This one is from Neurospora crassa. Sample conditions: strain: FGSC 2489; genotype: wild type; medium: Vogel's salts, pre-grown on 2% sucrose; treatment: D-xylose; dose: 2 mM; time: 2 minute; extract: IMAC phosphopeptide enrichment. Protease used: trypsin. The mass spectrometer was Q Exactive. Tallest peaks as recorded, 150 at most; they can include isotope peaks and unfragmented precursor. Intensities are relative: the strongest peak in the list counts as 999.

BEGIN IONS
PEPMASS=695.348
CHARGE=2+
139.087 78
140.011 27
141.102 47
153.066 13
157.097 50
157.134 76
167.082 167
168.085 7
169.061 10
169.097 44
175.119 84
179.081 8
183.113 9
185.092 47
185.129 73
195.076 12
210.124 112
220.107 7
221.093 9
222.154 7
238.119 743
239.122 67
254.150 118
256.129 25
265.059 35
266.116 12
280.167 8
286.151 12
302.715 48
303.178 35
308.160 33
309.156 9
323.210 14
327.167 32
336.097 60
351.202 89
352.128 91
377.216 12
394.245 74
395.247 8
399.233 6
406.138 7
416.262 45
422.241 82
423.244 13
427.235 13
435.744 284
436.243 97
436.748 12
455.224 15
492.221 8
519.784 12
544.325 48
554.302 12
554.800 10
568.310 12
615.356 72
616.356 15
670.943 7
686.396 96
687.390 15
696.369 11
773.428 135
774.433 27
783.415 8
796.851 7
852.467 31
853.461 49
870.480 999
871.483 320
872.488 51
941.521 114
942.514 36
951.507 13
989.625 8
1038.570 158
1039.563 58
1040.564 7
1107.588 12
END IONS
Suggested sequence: ALS(ph)PAPSAAQLQR
Conf.: 99%
Alternative assignments: nothing close
Elemental formula: C56H97N18O21P
Calculated monoisotopic mass: 1388.6813 Da
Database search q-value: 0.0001
Source protein: Transmembrane domain transporter (NCU03783, Q1K7A0)
Location: 124-136
Protein's organism: Neurospora crassa
Observed mass: 1388.681 Da
Interpreted peaks: {"141.102": "PA-CO internal", "157.097": "PS-CO internal", "157.134": "a2", "167.082": "PS-H2O internal", "168.085": "PS-H2O internal M+1", "169.097": "PA internal", "175.119": "y1", "185.092": "PS internal", "185.129": "b2", "238.119": "APS-H2O internal", "239.122": "APS-H2O internal M+1", "254.150": "b3-H3PO4", "256.129": "APS internal", "265.059": "S(ph)P internal", "286.151": "y2-NH3", "303.178": "y2", "327.167": "APSA internal", "336.097": "S(ph)PA internal", "351.202": "b4-H3PO4", "352.128": "b3", "399.233": "y3-NH3", "416.262": "y3", "422.241": "b5-H3PO4", "423.244": "b5-H3PO4 M+1", "427.235": "y8-NH3^2+", "435.744": "y8^2+", "436.243": "y8^2+ M+1", "436.748": "y8^2+ M+2", "455.224": "PSAAQ internal", "519.784": "y10^2+", "544.325": "y4", "554.302": "y11-H3PO4^2+", "554.800": "y11-H3PO4^2+ M+1", "568.310": "PSAAQL internal", "615.356": "y5", "616.356": "y5 M+1", "686.396": "y6", "773.428": "y7", "774.433": "y7 M+1", "852.467": "y8-H2O", "853.461": "y8-NH3", "870.480": "y8", "871.483": "y8 M+1", "872.488": "y8 M+2", "941.521": "y9", "1038.570": "y10", "1107.588": "y11-H3PO4"}